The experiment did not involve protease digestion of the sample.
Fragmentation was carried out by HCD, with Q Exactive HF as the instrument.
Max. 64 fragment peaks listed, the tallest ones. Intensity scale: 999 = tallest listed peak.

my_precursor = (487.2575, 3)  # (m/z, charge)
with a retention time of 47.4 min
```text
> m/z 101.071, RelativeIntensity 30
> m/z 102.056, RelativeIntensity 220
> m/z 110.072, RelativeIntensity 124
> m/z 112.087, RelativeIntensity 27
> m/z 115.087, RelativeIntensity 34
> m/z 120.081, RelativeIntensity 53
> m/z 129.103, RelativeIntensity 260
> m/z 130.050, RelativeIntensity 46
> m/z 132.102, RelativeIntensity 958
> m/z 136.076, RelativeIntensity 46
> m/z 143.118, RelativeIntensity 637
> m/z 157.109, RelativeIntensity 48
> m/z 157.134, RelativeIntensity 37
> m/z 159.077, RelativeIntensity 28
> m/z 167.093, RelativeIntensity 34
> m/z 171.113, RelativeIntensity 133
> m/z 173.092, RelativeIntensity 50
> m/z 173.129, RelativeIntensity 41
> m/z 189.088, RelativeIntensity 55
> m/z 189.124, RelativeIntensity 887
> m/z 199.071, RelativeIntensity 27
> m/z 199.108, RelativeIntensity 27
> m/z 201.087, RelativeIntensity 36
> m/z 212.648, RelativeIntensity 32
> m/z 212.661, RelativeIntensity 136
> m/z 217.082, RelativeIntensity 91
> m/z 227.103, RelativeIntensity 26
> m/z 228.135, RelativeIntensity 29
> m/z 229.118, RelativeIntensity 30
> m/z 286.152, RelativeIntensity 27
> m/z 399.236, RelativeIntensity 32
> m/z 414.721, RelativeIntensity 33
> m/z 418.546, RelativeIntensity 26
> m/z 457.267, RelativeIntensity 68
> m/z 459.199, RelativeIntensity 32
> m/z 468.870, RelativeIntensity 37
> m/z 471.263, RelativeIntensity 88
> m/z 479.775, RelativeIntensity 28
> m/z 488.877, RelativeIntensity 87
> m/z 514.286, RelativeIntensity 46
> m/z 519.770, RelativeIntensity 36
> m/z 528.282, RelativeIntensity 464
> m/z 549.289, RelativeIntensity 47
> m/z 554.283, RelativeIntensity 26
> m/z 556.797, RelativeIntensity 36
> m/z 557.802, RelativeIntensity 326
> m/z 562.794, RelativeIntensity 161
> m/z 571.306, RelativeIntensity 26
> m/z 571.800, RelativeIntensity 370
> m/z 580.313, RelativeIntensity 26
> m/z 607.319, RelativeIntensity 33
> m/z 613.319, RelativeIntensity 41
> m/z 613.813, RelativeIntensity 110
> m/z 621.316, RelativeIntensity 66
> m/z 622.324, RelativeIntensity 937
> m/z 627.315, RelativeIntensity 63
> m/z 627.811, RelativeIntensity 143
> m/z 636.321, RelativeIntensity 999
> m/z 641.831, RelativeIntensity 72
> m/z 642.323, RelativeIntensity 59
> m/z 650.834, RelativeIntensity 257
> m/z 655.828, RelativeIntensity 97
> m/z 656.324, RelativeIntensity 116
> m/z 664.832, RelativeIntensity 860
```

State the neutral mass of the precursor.
The expression (m/z − 1.00728) × 3 evaluates to 1458.751 Da.

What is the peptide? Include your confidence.
- REIESRGLNSEGL (high, 99%)

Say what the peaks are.
102.056 [Imm-E]; 112.087 [Imm-R-NH3]; 132.102 [y1]; 171.113 [y2-H2O]; 189.088 [internal ES-CO]; 189.124 [y2]; 199.071 [internal ES-H2O]; 217.082 [internal ES]; 228.135 [internal LN]; 286.152 [b2]; 399.236 [b3]; 414.721 [b7^2]; 471.263 [b8^2]; 519.770 [b9-NH3^2]; 528.282 [b4]; 562.794 [b10-H2O^2]; 571.800 [b10^2]; 627.315 [b11-H2O^2]; 627.811 [b11-NH3^2]; 636.321 [b11^2]; 655.828 [b12-H2O^2]; 656.324 [b12-NH3^2]; 664.832 [b12^2]